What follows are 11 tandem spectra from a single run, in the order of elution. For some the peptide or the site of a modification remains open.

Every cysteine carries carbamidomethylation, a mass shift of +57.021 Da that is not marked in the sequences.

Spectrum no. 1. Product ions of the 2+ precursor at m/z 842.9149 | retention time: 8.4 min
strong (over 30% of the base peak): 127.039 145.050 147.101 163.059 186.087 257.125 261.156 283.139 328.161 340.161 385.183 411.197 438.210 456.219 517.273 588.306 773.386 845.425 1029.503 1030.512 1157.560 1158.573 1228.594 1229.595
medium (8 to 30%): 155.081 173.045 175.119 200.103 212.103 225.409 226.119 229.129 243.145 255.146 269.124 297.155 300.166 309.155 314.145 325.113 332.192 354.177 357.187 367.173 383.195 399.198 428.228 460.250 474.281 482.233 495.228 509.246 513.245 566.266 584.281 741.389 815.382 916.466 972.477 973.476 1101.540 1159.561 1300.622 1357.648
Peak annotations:
| m/z | ion |
|---|---|
| 261.16 | y3 +GGK |
| 332.19 | y4 +A |
| 460.25 | y6 +GA |
| 517.27 | y7 +G |
| 588.31 | y8 +A |
| 773.39 | y11 +GGA |
| 972.48 | y14 +GAA |
| 1029.50 | y15 +G |
| 1157.56 | y17 +GA |
| 1228.59 | y18 +A |
| 186.09 | b3 +AGG |
| 257.13 | b4 +A |
| 328.16 | b5 +A |
| 385.18 | b6 +G |
| 456.22 | b7 +A |
| 584.28 | b9 +AG |
| 243.15 | y3-H2O |
| 367.17 | b6-H2O |
| 438.21 | b7-H2O |
| 509.25 | b8-H2O |
| 566.27 | b9-H2O |
| 229.13 | a4 |
| 300.17 | a5 |
| 357.19 | a6 |
| 200.10 | int(GAA) |
| 973.48 | y14 iso1 |
| 1030.51 | y15 iso1 |
| 1158.57 | y17 iso1 |
| 1229.60 | y18 iso1 |
Suggested sequence: AGGAAGAAGAGGAAGGAAGGAAGGK isolated at M+1 (secure)
PTMs: none
Protein's organism: Chlamydomonas reinhardtii
Precursor neutral mass: 1683.815 Da (M+1 peak)

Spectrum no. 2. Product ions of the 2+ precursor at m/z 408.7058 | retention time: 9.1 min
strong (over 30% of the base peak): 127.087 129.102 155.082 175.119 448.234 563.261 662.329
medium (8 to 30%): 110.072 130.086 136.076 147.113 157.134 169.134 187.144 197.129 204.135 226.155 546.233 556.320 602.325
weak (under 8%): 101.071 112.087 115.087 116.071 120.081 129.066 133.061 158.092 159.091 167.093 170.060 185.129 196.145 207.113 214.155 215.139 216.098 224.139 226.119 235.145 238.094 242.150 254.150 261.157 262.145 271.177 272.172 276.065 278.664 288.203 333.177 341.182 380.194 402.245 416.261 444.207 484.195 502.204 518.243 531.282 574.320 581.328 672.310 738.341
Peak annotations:
| m/z | ion |
|---|---|
| 175.12 | y1 +R |
| 288.20 | y2 +I |
| 448.23 | y3 +C |
| 563.26 | y4 +N[+0.9840] |
| 662.33 | y5 +V |
| 380.19 | y6^2 +P |
| 155.08 | b2 +GP |
| 254.15 | b3 +V |
| 158.09 | y1-NH3 |
| 271.18 | y2-NH3 |
| 546.23 | y4-NH3 |
| 127.09 | a2 |
| 226.16 | a3 |
| 169.13 | int(PV-CO) |
| 197.13 | int(PV) |
| 276.07 | int(N[+0.9840]C) |
| 112.09 | immonium R-NH3 |
Suggested sequence: GPVN[+0.9840]CIR (secure)
PTMs: deamidation on N4
Precursor neutral mass: 815.397 Da

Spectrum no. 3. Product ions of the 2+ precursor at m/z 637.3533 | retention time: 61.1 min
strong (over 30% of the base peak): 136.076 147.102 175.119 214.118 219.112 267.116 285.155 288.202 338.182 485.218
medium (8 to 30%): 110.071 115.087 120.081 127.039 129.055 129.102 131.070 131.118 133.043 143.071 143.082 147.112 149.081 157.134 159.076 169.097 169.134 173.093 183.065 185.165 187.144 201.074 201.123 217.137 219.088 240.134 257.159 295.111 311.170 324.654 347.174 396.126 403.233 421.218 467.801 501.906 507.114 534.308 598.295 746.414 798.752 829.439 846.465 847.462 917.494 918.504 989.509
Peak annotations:
| m/z | ion |
|---|---|
| 175.12 | y1 +R |
| 288.20 | y2 +L |
| 403.23 | y3 +D |
| 846.47 | y8 |
| 917.49 | y9 +A |
| 143.08 | b2 +AA |
| 214.12 | b3 +A |
| 285.16 | b4 +A |
| 829.44 | y8-NH3 |
| 338.18 | b5-H2O |
| 115.09 | a2 |
| 257.16 | a4 |
| 847.46 | y8 iso1 |
| 918.50 | y9 iso1 |
Suggested sequence: AAAAAATAAVTDLR isolated at M+1 (secure)
PTMs: none
Protein's organism: Chlamydomonas reinhardtii
Precursor neutral mass: 1272.692 Da (M+1 peak)

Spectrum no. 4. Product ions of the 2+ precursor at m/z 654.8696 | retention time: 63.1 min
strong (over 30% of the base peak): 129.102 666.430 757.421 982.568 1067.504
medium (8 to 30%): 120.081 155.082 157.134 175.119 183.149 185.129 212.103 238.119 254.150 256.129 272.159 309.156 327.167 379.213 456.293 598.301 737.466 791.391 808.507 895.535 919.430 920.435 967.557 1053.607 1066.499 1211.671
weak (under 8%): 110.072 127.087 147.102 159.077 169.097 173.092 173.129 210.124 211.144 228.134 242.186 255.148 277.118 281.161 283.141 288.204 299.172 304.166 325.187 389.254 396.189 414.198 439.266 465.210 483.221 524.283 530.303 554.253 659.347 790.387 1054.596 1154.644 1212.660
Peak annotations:
| m/z | ion |
|---|---|
| 175.12 | y1 +R |
| 288.20 | y2 +I |
| 456.29 | y4 +PA |
| 666.43 | y6 +PL |
| 737.47 | y7 +A |
| 808.51 | y8 +A |
| 895.54 | y9 +S |
| 982.57 | y10 +S |
| 1053.61 | y11 +A |
| 1154.64 | y12 +T |
| 1211.67 | y13 +G |
| 155.08 | b2 +PG |
| 256.13 | b3 +T |
| 327.17 | b4 +A |
| 414.20 | b5 +S |
| 439.27 | y4-NH3 |
| 238.12 | b3-H2O |
| 309.16 | b4-H2O |
| 396.19 | b5-H2O |
| 483.22 | b6-H2O |
| 554.25 | b7-H2O |
| 127.09 | a2 |
| 228.13 | a3 |
| 299.17 | a4 |
| 157.13 | int(AI-CO) |
| 159.08 | int(GT) |
| 169.10 | int(AP) |
| 173.09 | int(TA) |
| 183.15 | int(PL-CO) |
| 185.13 | int(AI) |
| 211.14 | int(PL) |
Suggested sequence: PGTASSAAPLPAIR (secure)
PTMs: none
Protein's organism: Chlamydomonas reinhardtii
Precursor neutral mass: 1307.725 Da

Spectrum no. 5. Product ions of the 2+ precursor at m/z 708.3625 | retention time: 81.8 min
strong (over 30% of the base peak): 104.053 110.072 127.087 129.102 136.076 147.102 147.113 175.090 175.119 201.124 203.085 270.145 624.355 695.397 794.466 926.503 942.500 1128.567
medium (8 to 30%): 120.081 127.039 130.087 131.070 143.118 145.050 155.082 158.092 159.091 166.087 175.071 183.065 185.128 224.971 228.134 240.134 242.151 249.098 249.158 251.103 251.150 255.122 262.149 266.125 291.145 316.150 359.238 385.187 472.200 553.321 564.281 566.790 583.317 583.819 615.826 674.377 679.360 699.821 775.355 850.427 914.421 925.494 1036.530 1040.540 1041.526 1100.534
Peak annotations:
| m/z | ion |
|---|---|
| 175.12 | y1 +R |
| 359.24 | y3 +AL |
| 553.32 | y5 +GH |
| 624.36 | y6 +A |
| 695.40 | y7 +A |
| 794.47 | y8 +V |
| 925.49 | y9 +M |
| 1040.54 | y10 +D |
| 564.28 | y11^2 +S |
| 175.07 | b2 +SS |
| 158.09 | y1-NH3 |
| 270.15 | b3-H2O |
| 472.20 | b5-H2O |
| 242.15 | int(VAA) |
| 266.13 | int(AGH) |
| 316.15 | int(LSD) |
| 104.05 | immonium M |
| 110.07 | immonium H |
| 926.50 | y9 iso1 |
Suggested sequence: SSLSDMVAAGHALR isolated at M+1 (secure)
PTMs: none
Protein's organism: Chlamydomonas reinhardtii
Precursor neutral mass: 1414.710 Da (M+1 peak)

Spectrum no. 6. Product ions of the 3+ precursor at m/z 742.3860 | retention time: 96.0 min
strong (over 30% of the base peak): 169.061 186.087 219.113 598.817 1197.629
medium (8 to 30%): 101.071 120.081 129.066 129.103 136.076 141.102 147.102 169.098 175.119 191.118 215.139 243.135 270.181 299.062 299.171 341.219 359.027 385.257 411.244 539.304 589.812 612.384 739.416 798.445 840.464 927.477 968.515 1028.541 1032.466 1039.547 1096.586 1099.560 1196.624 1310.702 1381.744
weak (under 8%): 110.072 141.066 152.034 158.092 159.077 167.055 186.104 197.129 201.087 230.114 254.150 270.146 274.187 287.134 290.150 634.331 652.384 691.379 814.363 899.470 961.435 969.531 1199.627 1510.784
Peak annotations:
| m/z | ion |
|---|---|
| 175.12 | y1 +R |
| 274.19 | y2 +V |
| 411.24 | y3 +H |
| 539.30 | y4 +Q |
| 652.38 | y5 +L |
| 739.42 | y6 +S |
| 840.46 | y7 +T |
| 968.52 | y8 +Q |
| 1039.55 | y9 +A |
| 1096.59 | y10 +G |
| 1197.63 | y11 +T |
| 1310.70 | y12 +L |
| 1381.74 | y13 +A |
| 691.38 | y13^2 |
| 1510.78 | y14 +E |
| 186.09 | b2 +GQ |
| 299.17 | b3 +L |
| 169.06 | b2-NH3 |
| 158.09 | a2 |
| 129.07 | int(GA) |
| 141.07 | int(GT-H2O) |
| 159.08 | int(GT) |
| 197.13 | int(LT-H2O) |
| 201.09 | int(EA) |
| 215.14 | int(LT) |
| 230.11 | int(TQ) |
| 243.14 | int(LE) |
| 287.13 | int(GTQ) |
| 101.07 | immonium Q |
| 110.07 | immonium H |
Suggested sequence: GQLEGTQEALTGAQTSLQHVR isolated at M+1 (secure)
PTMs: none
Protein's organism: Chlamydomonas reinhardtii
Precursor neutral mass: 2224.136 Da (M+1 peak)

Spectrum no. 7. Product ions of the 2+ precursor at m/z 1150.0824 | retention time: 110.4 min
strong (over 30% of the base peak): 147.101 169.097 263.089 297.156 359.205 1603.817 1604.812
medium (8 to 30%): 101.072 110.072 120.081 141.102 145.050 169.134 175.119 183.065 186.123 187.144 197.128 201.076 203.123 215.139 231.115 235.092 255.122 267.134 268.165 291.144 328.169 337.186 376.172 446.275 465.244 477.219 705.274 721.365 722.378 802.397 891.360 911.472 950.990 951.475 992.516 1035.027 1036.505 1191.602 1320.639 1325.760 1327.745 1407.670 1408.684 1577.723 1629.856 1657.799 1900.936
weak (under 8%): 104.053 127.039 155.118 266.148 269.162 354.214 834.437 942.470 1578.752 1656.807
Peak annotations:
| m/z | ion |
|---|---|
| 175.12 | y1 +R |
| 359.21 | y3 +PS |
| 721.37 | y6 +SFQ |
| 834.44 | y7 +I |
| 992.52 | y9 +SA |
| 1191.60 | y11 +AQ |
| 1320.64 | y12 +E |
| 1407.67 | y13 +S |
| 1603.82 | y15 +PV |
| 802.40 | y15^2 |
| 1900.94 | y18 +PAQ[+0.9840] |
| 950.99 | y18^2 |
| 1035.03 | y20^2 +PA |
| 231.12 | b2 +VM |
| 328.17 | b3 +P |
| 1578.75 | b16 |
| 942.47 | y18-NH3^2 |
| 203.12 | a2 |
| 266.15 | int(PAP) |
| 337.19 | int(PAPA) |
| 101.07 | immonium Q |
| 104.05 | immonium M |
| 120.08 | immonium F |
| 1604.81 | y15 iso1 |
Suggested sequence: VMPAPAQ[+0.9840]PVSEAQSAISFQPSR (uncertain) or VMPAPAQPVSEAQSAISFQPSR isolated at M+1 (outside chance)
Protein's organism: Chlamydomonas reinhardtii
Precursor neutral mass: 2298.150 Da

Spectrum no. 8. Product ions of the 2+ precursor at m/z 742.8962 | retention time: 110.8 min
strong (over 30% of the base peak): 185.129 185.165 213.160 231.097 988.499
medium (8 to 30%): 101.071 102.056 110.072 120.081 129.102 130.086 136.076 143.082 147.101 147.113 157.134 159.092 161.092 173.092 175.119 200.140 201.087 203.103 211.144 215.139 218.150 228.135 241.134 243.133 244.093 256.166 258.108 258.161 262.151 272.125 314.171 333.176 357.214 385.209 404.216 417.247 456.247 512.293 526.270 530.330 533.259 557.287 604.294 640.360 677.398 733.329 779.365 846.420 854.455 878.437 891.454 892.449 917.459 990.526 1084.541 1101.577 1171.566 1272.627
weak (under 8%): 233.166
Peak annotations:
| m/z | ion |
|---|---|
| 147.11 | y1 +K |
| 526.27 | y4 +TFM |
| 213.16 | b2 +VI |
| 129.10 | y1-H2O |
| 130.09 | y1-NH3 |
| 533.26 | y9-H2O^2 |
| 185.17 | a2 |
| 102.06 | immonium E |
| 120.08 | immonium F |
Suggested sequence: VITSTEVDITFMK isolated at M+1 (uncertain)
Precursor neutral mass: 1483.778 Da (M+1 peak)

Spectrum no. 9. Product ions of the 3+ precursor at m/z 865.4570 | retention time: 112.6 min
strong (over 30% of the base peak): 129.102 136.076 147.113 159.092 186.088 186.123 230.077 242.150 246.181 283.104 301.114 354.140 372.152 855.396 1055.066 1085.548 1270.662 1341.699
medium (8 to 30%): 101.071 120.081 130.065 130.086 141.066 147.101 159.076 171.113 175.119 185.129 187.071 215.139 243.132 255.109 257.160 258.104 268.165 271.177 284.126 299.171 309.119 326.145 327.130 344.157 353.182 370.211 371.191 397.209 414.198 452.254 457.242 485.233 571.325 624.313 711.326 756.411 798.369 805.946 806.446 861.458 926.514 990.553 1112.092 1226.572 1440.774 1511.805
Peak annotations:
| m/z | ion |
|---|---|
| 147.11 | y1 +K |
| 246.18 | y2 +V |
| 1085.55 | y10 |
| 1270.66 | y12 +GK |
| 1341.70 | y13 +A |
| 1440.77 | y14 +V |
| 1511.81 | y15 +A |
| 756.41 | y15^2 |
| 805.95 | y16^2 +V |
| 926.51 | y18^2 +LQ |
| 990.55 | y19^2 +Q |
| 1055.07 | y20^2 +E |
| 187.07 | b2 +AD |
| 301.11 | b4 +GG |
| 372.15 | b5 +A |
| 485.23 | b6 +L |
| 129.10 | y1-H2O |
| 130.09 | y1-NH3 |
| 861.46 | y17-NH3^2 |
| 283.10 | b4-H2O |
| 354.14 | b5-H2O |
| 159.08 | a2 |
| 344.16 | a5 |
| 457.24 | a6 |
| 186.09 | int(GGA) |
| 230.08 | int(DGG) |
| 242.15 | int(GAL) |
| 257.16 | int(AGK) |
| 299.17 | int(QVA) |
| 353.18 | int(LEQ-H2O) |
| 370.21 | int(QLQ) |
| 371.19 | int(LEQ) |
| 101.07 | immonium Q |
| 806.45 | y16^2 iso1 |
Suggested sequence: ADGGALEQLQVAVAGKPDQAALDEVK isolated at M+1 (secure)
PTMs: none
Protein's organism: Chlamydomonas reinhardtii
Precursor neutral mass: 2593.349 Da (M+1 peak)

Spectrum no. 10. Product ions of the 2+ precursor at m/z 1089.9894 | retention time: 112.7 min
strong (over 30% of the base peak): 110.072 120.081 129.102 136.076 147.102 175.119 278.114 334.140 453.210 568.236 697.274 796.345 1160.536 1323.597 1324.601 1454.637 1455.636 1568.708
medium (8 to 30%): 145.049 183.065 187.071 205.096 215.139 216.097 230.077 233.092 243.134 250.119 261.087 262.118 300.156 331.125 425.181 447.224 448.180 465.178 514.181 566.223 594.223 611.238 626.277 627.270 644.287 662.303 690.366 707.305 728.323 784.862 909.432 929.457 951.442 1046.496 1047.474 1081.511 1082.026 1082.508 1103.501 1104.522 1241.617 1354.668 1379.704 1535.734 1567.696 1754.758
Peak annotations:
| m/z | ion |
|---|---|
| 175.12 | y1 +R |
| 453.21 | y3 +YD |
| 568.24 | y4 +D |
| 697.27 | y5 +E |
| 796.35 | y6 +V |
| 909.43 | y7 +I |
| 1046.50 | y8 +H |
| 1160.54 | y10 +GG |
| 1323.60 | y11 +Y |
| 662.30 | y11^2 |
| 1454.64 | y12 +M |
| 278.11 | b2 +YN |
| 425.18 | b3 +F |
| 261.09 | b2-NH3 |
| 465.18 | b4-NH3 |
| 594.22 | b5-NH3 |
| 707.31 | b6-NH3 |
| 250.12 | a2 |
| 187.07 | int(GE) |
| 205.10 | int(FG) |
| 215.14 | int(EI-CO) |
| 243.13 | int(EI) |
| 262.12 | int(NF) |
| 300.16 | int(GEI) |
| 334.14 | int(FGE) |
| 447.22 | int(FGEI) |
| 448.18 | int(NFGE) |
| 110.07 | immonium H |
| 120.08 | immonium F |
| 136.08 | immonium Y |
| 1324.60 | y11 iso1 |
| 1455.64 | y12 iso1 |
Suggested sequence: YNFGEIMYGGHIVEDYDR isolated at M+1 (secure)
PTMs: none
Precursor neutral mass: 2177.964 Da (M+1 peak)

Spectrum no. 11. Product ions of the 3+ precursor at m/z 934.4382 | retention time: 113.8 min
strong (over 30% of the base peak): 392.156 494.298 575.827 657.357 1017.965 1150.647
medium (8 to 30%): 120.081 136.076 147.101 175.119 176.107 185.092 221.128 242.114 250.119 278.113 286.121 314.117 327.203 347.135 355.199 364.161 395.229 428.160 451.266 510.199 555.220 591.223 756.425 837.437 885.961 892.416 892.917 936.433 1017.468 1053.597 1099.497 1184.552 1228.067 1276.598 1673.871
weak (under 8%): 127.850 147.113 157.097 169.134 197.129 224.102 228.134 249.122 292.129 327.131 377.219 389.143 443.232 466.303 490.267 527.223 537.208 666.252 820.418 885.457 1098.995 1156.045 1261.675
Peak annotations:
| m/z | ion |
|---|---|
| 175.12 | y1 +R |
| 451.27 | y3 +YI |
| 885.46 | y6 +YRD |
| 443.23 | y6^2 |
| 892.92 | y15^2 |
| 936.43 | y16^2 +S |
| 1017.97 | y17^2 +Y |
| 1099.50 | y18^2 +Y |
| 1156.05 | y19^2 +L |
| 1184.55 | y20^2 +G |
| 1228.07 | y21^2 +S |
| 1276.60 | y22^2 +P |
| 249.12 | b2 +FT |
| 221.13 | a2 |
| 242.11 | int(PSG) |
| 355.20 | int(PSGL) |
| 120.08 | immonium F |
| 136.08 | immonium Y |
Suggested sequence: FTPSGLYYSPN[+0.9840]AEGSLDDYRDYIR isolated at M+1 (probable)
PTMs: deamidation on N11
Protein's organism: Chlamydomonas reinhardtii
Precursor neutral mass: 2800.293 Da (M+1 peak)

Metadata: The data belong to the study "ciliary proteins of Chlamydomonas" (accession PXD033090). The sample is from Chlamydomonas reinhardtii. The study asks how different transition zone proteins control the protein composition of cilia in Chlamydomonas reinhardtii. Cilia were isolated from wild type and three transition zone mutants (tctn1, cep290, nphp4) and profiled by label-free proteomics. Recorded for this sample: strain: 21gr (CC-1690, mt+); genotype: wild type; material: cilia. The protease used was trypsin. These are HCD spectra acquired on Q Exactive HF.